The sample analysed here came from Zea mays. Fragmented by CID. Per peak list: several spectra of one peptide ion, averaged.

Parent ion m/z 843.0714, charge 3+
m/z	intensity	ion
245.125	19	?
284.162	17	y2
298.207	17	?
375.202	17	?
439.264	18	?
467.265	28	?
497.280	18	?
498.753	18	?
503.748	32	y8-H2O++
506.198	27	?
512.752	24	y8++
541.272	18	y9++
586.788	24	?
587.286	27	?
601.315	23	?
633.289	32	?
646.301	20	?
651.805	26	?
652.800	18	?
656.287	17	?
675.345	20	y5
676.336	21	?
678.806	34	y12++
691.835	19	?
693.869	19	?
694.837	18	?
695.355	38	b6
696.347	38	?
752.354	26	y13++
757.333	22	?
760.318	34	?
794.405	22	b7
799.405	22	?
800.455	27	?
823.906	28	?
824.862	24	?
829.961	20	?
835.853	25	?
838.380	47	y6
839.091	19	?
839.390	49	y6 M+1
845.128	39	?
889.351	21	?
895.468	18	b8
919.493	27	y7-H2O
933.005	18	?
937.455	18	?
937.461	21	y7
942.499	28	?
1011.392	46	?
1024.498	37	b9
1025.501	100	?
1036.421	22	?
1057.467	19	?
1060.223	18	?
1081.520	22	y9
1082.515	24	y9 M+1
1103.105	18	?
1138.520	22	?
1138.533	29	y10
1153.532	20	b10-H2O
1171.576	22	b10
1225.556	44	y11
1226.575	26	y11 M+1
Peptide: PPNLC(cam)IVTEFMSGGSVYDYLHK (99%)
Modified residues: carbamidomethylation on C5 | Molecular formula: C114H171N27O34S2 | Calculated monoisotopic mass: 2526.1923 Da | Explained intensity: 37% | Residues whose order the peaks leave open: P1-I6, D18-L20, H21-K22